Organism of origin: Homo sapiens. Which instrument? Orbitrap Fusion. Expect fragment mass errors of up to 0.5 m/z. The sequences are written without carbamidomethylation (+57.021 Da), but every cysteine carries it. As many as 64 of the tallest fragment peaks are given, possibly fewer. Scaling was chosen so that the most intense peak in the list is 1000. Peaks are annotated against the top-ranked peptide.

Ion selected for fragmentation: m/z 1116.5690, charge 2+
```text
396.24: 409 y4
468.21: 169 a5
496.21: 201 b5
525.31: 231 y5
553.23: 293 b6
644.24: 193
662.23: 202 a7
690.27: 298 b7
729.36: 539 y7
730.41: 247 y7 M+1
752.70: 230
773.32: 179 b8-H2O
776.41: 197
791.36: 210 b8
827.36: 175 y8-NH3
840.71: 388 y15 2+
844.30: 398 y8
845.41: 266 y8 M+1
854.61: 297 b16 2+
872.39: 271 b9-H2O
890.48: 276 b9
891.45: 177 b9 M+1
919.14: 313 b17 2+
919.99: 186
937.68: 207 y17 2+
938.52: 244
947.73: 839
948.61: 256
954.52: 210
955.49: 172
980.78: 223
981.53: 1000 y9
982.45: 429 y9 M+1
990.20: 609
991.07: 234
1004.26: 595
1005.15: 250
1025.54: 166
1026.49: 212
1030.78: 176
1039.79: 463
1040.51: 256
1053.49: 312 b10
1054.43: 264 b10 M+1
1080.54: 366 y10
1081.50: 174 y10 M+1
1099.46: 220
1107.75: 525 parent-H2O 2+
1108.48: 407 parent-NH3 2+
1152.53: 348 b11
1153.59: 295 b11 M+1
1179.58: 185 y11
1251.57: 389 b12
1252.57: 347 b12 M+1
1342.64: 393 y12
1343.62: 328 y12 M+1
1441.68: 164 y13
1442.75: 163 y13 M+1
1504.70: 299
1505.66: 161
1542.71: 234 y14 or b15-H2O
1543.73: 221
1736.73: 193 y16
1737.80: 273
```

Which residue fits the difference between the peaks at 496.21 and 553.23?
The interval measures 57.02 and matches glycine (G), residue mass 57.02.

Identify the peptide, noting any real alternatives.
TGISHGHTVYVVHDGFEGLAK[+8.0142] (confidence 0.99)

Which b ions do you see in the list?
b5, b6, b7, b8, b9, b10, b11, b12, b16 and b17.

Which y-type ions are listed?
y4, y5, y7, y8, y9, y10, y11, y12, y13, y15, y16 and y17.

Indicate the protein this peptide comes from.
ATP-dependent 6-phosphofructokinase, liver type (PFKL, P17858), residues 424 to 444.

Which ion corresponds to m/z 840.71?
m/z 840.71 is due to y15 2+, that is, the last 15 residues (HTVYVVHDGFEGLAK), charge 2+.